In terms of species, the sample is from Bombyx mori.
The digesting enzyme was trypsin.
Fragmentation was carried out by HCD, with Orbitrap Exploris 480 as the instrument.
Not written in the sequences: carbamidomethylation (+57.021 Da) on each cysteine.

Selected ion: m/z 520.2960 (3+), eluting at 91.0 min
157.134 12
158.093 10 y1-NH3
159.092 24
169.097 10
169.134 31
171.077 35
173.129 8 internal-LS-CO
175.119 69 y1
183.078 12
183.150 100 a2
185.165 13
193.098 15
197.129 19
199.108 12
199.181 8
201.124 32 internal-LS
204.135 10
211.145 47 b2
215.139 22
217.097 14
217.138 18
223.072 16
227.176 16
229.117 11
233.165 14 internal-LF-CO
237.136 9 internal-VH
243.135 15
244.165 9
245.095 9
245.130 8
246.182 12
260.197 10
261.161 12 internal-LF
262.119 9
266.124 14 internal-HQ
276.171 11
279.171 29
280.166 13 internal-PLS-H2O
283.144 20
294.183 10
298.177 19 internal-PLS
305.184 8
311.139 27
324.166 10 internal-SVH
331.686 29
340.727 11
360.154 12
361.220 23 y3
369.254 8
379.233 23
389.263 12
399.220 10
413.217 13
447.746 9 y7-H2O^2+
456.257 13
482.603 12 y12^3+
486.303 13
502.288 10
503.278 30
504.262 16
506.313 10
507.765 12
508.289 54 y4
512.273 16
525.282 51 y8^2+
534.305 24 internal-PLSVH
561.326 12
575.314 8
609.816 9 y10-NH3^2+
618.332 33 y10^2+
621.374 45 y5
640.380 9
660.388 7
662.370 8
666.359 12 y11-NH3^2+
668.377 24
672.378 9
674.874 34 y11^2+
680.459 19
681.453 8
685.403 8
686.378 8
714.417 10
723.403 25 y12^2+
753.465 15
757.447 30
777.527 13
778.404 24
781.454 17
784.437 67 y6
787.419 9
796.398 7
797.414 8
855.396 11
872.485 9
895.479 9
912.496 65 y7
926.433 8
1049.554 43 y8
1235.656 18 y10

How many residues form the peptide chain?
13 amino acid residues.

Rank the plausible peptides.
IPLSVHQYLFSVR (secure)